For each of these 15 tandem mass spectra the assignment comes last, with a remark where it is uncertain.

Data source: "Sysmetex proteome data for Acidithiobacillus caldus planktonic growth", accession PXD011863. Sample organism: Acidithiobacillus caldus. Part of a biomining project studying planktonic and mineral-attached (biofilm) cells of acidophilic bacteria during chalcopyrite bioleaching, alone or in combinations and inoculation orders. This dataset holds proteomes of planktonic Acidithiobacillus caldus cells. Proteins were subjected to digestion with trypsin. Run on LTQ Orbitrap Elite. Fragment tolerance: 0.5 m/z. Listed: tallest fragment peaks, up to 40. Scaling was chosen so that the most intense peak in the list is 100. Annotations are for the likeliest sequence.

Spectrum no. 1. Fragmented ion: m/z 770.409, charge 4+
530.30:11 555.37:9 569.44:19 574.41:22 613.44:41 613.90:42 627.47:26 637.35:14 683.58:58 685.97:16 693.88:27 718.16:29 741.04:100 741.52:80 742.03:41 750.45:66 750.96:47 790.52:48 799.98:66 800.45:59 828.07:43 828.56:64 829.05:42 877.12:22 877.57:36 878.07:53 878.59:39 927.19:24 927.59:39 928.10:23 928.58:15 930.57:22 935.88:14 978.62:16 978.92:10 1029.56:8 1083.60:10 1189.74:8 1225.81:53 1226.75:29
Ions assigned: {"y4": 574.41, "y7": 930.57, "y8": 1029.56, "y10": 1225.81, "y10²⁺": 613.44, "y13²⁺": 741.04, "y14²⁺": 790.52, "b9²⁺": 530.30, "b11²⁺": 637.35, "b12²⁺": 693.88, "b13²⁺": 750.45, "b14²⁺": 799.98, "b15²⁺": 828.56, "b16²⁺": 878.07, "b17²⁺": 927.59, "y10+i": 1226.75}
Top hit: TEEHDVANYVDLLVGVVPVVNLEWIQK
Conf.: 90%
Also possible: none close

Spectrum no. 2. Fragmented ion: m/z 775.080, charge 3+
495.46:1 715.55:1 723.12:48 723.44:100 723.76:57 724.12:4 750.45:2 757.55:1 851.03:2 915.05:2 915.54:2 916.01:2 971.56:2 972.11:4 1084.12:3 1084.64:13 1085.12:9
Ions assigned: {"y17²⁺": 915.05, "y20²⁺": 1084.12, "y20³⁺": 723.12, "b7": 723.44}
Top hit: GVPQIEVTFDIDANGILHVSAK
Conf.: 60%
Also possible: none close

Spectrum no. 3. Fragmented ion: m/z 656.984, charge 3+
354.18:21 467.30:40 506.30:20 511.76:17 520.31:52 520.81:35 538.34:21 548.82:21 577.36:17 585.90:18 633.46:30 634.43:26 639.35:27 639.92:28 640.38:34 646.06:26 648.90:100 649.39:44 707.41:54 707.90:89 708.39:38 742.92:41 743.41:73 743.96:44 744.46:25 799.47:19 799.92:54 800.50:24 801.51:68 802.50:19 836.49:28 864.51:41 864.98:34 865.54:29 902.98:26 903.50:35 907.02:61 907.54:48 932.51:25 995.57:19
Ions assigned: {"y4": 520.81, "y6": 648.90, "y9²⁺": 511.76, "y11²⁺": 649.39, "y12²⁺": 707.41, "y13²⁺": 742.92, "y14²⁺": 799.47, "b9²⁺": 538.34, "y10²⁺ or b10-H2O²⁺": 585.90}
Top hit: EIELADKFENMGAQM[Oxidation]VK
Conf.: 55%
Also possible: EIELADKFENM[Oxidation]GAQMVK (35%)
The doubt is over which residue is modified.

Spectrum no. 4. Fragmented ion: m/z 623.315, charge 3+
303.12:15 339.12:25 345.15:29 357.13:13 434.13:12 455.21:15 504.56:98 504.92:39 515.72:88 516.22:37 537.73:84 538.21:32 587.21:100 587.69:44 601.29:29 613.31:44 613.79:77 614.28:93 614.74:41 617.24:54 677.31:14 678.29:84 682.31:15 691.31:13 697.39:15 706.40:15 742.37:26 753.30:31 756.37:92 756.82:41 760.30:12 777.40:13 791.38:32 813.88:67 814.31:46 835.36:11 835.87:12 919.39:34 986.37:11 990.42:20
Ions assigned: {"y3": 345.15, "y6": 760.30, "y9²⁺": 537.73, "y10²⁺": 587.21, "y13²⁺": 756.37, "y13³⁺": 504.92, "y14²⁺": 813.88, "b3": 357.13, "y6-H2O": 742.37, "b3-H2O": 339.12, "b6-H2O": 677.31, "b7-NH3": 777.40}
Top hit: QLDPQIVGQEHYDVAR
Conf.: 90%
Also possible: none close

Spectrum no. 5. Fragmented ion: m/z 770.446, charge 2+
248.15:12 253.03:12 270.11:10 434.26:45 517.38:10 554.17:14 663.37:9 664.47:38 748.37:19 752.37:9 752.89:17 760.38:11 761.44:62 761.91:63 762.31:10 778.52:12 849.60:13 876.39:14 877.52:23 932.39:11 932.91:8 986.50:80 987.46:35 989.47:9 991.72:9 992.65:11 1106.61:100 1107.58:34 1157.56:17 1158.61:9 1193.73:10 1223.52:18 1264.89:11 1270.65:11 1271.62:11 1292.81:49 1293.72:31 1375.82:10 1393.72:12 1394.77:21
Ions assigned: {"y2": 248.15, "y4": 434.26, "y6": 663.37, "y8": 876.39, "y9": 989.47, "y11": 1157.56, "y12": 1270.65, "b2": 270.11, "b6": 664.47, "b7": 778.52, "b8": 877.52, "b9": 991.72, "b10": 1106.61, "b11": 1193.73, "b12": 1292.81, "b13": 1393.72, "b2-NH3": 253.03, "b7-H2O": 760.38, "b13-H2O": 1375.82, "precursor-H2O²⁺": 761.44, "b10+i": 1107.58, "y11+i": 1158.61, "y12+i": 1271.62, "b12+i": 1293.72}
Top hit: LRIPAINVNDSVTK
Conf.: 99%
Also possible: none close

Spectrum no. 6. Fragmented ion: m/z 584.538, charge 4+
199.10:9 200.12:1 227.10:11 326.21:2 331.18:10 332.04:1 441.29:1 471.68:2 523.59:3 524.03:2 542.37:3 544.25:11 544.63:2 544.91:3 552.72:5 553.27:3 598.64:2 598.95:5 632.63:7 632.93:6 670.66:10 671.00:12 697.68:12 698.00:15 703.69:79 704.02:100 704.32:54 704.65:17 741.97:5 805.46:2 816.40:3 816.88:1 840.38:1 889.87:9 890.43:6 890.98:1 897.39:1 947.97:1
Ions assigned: {"y3": 331.18, "y18³⁺": 544.25, "y19³⁺": 598.64, "y20³⁺": 632.63, "y21³⁺": 671.00, "y22³⁺": 704.02, "b2": 227.10, "b3": 326.21, "b4": 441.29, "b5": 542.37, "a2": 199.10, "y22-H2O³⁺ or y22-NH3³⁺": 698.00}
Top hit: IIVDTYGGQGSHGGGAFSGKDPSK
Conf.: 90%
Also possible: none close

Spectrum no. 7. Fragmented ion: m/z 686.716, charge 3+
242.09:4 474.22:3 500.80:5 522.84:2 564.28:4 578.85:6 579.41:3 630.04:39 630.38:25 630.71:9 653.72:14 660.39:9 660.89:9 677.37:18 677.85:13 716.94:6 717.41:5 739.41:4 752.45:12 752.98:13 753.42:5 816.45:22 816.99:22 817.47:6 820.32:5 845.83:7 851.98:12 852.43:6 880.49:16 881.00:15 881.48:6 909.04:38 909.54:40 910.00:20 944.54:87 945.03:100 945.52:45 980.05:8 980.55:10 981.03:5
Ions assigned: {"y9²⁺": 500.80, "y11²⁺": 578.85, "y12²⁺": 660.39, "y13²⁺": 716.94, "y14²⁺": 752.45, "y15²⁺": 816.45, "y16²⁺": 851.98, "y17²⁺": 880.49, "y18²⁺": 909.04, "y19²⁺": 944.54, "y19³⁺": 630.04, "y20²⁺": 980.05, "y20³⁺": 653.72, "b3": 242.09, "b9": 739.41}
Top hit: VAAGGAQALYGVRPDITTLGK
Conf.: 99%
Also possible: none close

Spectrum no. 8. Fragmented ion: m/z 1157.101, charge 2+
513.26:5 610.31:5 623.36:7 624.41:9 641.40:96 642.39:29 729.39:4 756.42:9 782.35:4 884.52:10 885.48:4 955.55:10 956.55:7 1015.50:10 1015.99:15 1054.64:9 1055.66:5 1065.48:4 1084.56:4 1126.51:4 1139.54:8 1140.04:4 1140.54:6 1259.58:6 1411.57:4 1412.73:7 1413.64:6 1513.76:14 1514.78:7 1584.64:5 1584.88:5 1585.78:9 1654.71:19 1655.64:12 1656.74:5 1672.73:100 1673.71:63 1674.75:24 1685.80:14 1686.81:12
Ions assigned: {"y6": 641.40, "y7": 756.42, "y8": 884.52, "y9": 955.55, "y10": 1054.64, "y14": 1513.76, "y15": 1584.88, "y16": 1685.80, "y20²⁺": 1015.99, "b8": 729.39, "b11": 1015.50, "b13": 1259.58, "b17": 1672.73, "y6-H2O": 623.36, "y6-NH3": 624.41, "b7-H2O": 610.31, "b9-H2O": 782.35, "b12-H2O": 1126.51, "b15-H2O": 1411.57, "b17-H2O": 1654.71, "y6+i": 642.39, "y8+i": 885.48, "y9+i": 956.55, "y10+i": 1055.66, "y14+i": 1514.78, "b17-H2O+i": 1655.64, "b17+i": 1673.71, "y16+i": 1686.81}
Top hit: SPVSGTVTATNEDVAKDPGLINK
Conf.: 99%
Also possible: none close

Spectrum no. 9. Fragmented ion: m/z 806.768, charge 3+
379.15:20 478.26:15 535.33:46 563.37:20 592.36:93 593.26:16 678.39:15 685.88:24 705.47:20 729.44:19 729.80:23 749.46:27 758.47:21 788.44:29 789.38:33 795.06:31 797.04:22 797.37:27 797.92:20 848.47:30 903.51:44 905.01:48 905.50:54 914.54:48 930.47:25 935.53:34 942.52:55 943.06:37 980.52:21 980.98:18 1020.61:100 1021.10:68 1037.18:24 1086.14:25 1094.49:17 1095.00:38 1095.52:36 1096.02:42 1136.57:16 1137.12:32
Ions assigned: {"y3": 379.15, "y4": 478.26, "y5": 535.33, "y6": 592.36, "y7": 705.47, "y9": 935.53, "y15²⁺": 758.47, "b8": 903.51, "b13²⁺": 685.88, "b18²⁺": 942.52, "b20²⁺": 1020.61, "b21²⁺": 1086.14, "b22²⁺": 1136.57, "y8-H2O": 788.44, "y15-H2O²⁺": 749.46, "y19-H2O²⁺": 980.52, "y20-H2O²⁺": 1037.18, "b10-H2O": 1095.52, "b16-H2O²⁺": 848.47, "b17-H2O²⁺": 905.01, "y6+i": 593.26}
Top hit: DVLLM[Oxidation]DVTPLSLGIETLGGVMTK
Conf.: 90%
Also possible: none close

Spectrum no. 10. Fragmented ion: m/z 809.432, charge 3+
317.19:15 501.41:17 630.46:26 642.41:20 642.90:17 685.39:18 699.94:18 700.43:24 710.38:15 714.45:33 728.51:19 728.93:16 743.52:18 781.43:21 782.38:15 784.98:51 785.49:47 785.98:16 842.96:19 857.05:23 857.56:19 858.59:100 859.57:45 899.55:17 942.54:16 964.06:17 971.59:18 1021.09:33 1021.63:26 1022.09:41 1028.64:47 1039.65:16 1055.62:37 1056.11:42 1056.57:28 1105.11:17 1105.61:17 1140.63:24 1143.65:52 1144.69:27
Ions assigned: {"y3": 317.19, "y5": 501.41, "y6": 630.46, "y7": 743.52, "y8": 858.59, "y9": 971.59, "y10": 1028.64, "y11": 1143.65, "y16²⁺": 857.05, "b7": 714.45, "b10": 1039.65, "b12²⁺": 642.41, "b13²⁺": 699.94, "b14²⁺": 728.51, "b15²⁺": 784.98, "b20²⁺": 1055.62, "b21²⁺": 1105.11, "b22²⁺": 1140.63, "y13-H2O²⁺": 685.39, "b10-H2O": 1021.63, "y8+i": 859.57, "y11+i": 1144.69}
Top hit: SKGNVLDPLDLMDGIDLEALVAK
Conf.: 99%
Also possible: none close

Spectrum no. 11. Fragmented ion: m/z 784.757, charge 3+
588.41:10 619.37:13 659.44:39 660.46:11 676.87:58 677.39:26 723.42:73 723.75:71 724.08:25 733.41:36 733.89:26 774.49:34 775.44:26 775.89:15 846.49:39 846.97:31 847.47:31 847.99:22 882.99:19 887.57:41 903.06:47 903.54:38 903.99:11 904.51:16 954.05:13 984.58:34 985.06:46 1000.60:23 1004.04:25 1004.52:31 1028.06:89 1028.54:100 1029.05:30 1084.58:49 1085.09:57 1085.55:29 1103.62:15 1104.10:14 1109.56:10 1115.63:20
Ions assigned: {"y5": 588.41, "y6": 659.44, "y7": 774.49, "y8": 887.57, "y9": 1000.60, "y10": 1115.63, "y15²⁺": 846.49, "y16²⁺": 903.06, "y17²⁺": 984.58, "y18²⁺": 1028.06, "y19²⁺": 1084.58, "y19³⁺": 723.75, "b10": 1109.56, "b11²⁺": 619.37, "b12²⁺": 676.87, "b13²⁺": 733.41, "b16²⁺": 882.99, "b18²⁺": 1004.04, "b20²⁺": 1103.62, "y6+i": 660.46}
Top hit: ALLSYLHSSHQDLLDALEAKK
Conf.: 99%
Also possible: none close

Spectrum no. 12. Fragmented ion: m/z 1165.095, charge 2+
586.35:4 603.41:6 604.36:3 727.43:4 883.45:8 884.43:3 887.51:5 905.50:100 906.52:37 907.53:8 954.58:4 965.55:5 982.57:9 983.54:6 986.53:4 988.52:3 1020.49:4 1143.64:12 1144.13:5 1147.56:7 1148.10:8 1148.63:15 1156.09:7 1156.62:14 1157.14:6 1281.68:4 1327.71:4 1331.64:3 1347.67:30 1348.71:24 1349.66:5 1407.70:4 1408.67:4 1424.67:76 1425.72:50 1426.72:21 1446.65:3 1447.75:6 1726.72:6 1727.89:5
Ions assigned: {"y5": 603.41, "y8": 905.50, "y9": 1020.49, "y12": 1347.67, "y13": 1446.65, "b6": 727.43, "b7": 883.45, "b8": 982.57, "b12": 1424.67, "b15": 1726.72, "y5-NH3": 586.35, "y8-H2O": 887.51, "b8-NH3": 965.55, "b12-NH3": 1407.70, "a8": 954.58, "a11": 1281.68, "precursor-H2O²⁺": 1156.09, "b7+i": 884.43, "y8+i": 906.52, "b8+i": 983.54, "y12+i": 1348.71, "b12+i": 1425.72, "b15+i": 1727.89}
Top hit: SHINFQRVPMVDTSNPFIAR
Conf.: 90%
Also possible: none close

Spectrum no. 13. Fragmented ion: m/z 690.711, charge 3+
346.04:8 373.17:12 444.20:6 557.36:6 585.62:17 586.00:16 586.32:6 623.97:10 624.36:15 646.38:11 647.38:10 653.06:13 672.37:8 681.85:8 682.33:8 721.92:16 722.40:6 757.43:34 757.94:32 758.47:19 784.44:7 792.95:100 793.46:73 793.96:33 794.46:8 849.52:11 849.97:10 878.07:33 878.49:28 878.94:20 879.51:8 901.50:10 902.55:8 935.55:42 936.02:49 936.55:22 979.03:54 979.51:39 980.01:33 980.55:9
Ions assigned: {"y3": 346.04, "y8": 901.50, "y13²⁺": 721.92, "y14²⁺": 757.43, "y15²⁺": 792.95, "y16²⁺": 849.52, "y17²⁺": 878.07, "y18²⁺": 935.55, "y18³⁺": 624.36, "y19²⁺": 979.03, "y19³⁺": 653.06, "b4": 373.17, "b6": 557.36, "b12²⁺ or y17³⁺": 585.62}
Top hit: ISDGLAAAERGKEELALAQK
Conf.: 90%
Also possible: none close

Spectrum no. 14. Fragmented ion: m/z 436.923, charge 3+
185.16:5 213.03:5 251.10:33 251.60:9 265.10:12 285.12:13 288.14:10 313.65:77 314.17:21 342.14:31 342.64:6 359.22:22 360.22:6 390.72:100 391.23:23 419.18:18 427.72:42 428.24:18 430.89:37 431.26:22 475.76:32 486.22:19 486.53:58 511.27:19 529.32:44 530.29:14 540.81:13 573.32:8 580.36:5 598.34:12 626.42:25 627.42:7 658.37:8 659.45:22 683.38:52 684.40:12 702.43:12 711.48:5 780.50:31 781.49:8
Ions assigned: {"y2": 288.14, "y3": 359.22, "y8": 780.50, "b2": 285.12, "b8²⁺": 419.18, "b9²⁺": 475.76, "a5": 598.34, "b4²⁺ or y5²⁺": 265.10, "y6²⁺ or b5²⁺": 313.65, "y7²⁺ or b6²⁺": 342.14, "y8²⁺ or b7²⁺": 390.72, "b10²⁺ or b4-H2O": 511.27, "y5 or b4": 529.32, "y6 or b5": 626.42, "b6 or y7": 683.38, "precursor-H2O³⁺": 430.89, "y3+i": 360.22, "y8+i": 781.49}
Top hit: RQPFPGPGLAIR
Conf.: 99%
Also possible: none close

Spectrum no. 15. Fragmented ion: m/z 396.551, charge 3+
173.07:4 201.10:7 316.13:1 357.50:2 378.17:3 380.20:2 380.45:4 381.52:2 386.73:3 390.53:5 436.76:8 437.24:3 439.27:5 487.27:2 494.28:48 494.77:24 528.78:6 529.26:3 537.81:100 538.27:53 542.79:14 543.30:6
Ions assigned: {"y9²⁺": 436.76, "y10²⁺": 494.28, "y11²⁺": 537.81, "b2": 201.10, "b3": 316.13, "y5-NH3": 543.30, "a2": 173.07}
Top hit: ISDGLAAAERGK
Conf.: 90%
Also possible: none close